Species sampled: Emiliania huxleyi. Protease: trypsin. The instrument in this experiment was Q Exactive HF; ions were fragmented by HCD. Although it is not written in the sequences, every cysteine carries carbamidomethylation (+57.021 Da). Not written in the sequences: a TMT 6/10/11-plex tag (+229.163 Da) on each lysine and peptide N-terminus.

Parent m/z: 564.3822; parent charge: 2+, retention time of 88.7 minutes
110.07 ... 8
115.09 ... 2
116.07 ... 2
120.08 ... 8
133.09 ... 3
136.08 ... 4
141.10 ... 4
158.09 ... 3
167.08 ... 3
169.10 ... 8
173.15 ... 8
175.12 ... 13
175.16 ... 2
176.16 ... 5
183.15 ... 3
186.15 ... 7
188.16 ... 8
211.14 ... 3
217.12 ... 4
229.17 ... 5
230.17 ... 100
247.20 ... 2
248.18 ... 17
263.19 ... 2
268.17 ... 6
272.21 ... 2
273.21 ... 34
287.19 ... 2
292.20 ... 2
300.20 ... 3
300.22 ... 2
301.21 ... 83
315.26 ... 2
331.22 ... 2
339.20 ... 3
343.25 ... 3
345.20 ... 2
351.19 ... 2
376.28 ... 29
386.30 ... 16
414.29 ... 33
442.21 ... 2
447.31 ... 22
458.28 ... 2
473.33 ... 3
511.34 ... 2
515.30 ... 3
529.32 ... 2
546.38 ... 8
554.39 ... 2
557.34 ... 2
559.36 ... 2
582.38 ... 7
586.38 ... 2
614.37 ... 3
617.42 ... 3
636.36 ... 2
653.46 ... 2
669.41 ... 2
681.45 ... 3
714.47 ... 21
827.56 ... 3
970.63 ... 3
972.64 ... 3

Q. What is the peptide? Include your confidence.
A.
  ALPAVAK (confident)

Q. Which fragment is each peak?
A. PA-CO internal (141.10); PA internal (169.10); LP-CO internal (183.15); LP internal (211.14); tag ion (230.17); PAV internal (268.17); a(1) (273.21); b(1) (301.21); PAVA internal (339.20); y(1) (376.28); a(2) (386.30); b(2) (414.29); y(2) (447.31); b(3) (511.34); y(3) (546.38); a(4) (554.39); b(4) (582.38); y(4) (617.42); a(5) (653.46); b(5) (681.45); y(5) (714.47); y(6) (827.56)

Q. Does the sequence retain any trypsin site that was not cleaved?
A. No site was missed.

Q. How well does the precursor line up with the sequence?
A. theoretical_mz=564.3813; error=+1.7 ppm.

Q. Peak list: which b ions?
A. b1, b2, b3, b4 and b5.

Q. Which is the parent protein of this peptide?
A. glutathione transferase (EMIHUDRAFT_439151, R1CQH2), residues 199 to 205.